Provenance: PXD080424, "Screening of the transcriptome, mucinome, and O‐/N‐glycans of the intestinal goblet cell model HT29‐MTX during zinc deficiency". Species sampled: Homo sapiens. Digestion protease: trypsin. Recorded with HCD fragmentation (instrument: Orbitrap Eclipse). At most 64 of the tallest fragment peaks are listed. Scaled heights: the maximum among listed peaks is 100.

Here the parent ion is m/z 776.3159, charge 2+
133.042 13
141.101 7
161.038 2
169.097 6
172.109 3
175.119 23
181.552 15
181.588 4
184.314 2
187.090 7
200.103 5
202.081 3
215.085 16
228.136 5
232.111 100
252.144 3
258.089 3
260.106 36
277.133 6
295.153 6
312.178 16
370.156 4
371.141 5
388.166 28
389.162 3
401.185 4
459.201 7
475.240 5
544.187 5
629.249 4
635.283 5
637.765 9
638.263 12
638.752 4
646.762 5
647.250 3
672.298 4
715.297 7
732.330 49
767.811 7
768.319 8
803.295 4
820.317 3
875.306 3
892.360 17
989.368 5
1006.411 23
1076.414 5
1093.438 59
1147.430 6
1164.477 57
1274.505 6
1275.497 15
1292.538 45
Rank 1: C[Carbamidomethyl]VQASNC[Carbamidomethyl]PC[Carbamidomethyl]YHR, 99%
Chemical formula: C61H94N22O20S3; Calculated mass: 1550.6177 Da; Intensity explained: 86%; Cleavages seen: 10 of 11; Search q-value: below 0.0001; Protein match: Mucin-5AC (MUC5AC, P98088); Location: 755-766; Precursor neutral mass: 1550.617 Da
Annotated peaks: 133.042 -> a1, 172.109 -> internal QA-28, 175.119 -> y1, 200.103 -> internal QA, 202.081 -> internal SN, 228.136 -> internal VQ, 232.111 -> a2, 260.106 -> b2, 295.153 -> y2-17, 312.178 -> y2, 370.156 -> b3-18, 371.141 -> b3-17, 388.166 -> b3, 459.201 -> b4, 475.240 -> y3, 635.283 -> y4, 637.765 -> y10-18^2, 638.263 -> y10-17^2, 646.762 -> y10^2, 715.297 -> y5-17, 732.330 -> y5, 767.811 -> p-17^2, 768.319 -> p-17^2+i, 803.295 -> b7-17, 820.317 -> b7, 892.360 -> y6, 989.368 -> y7-17, 1006.411 -> y7, 1076.414 -> y8-17, 1093.438 -> y8, 1147.430 -> y9-17, 1164.477 -> y9, 1274.505 -> y10-18, 1275.497 -> y10-17, 1292.538 -> y10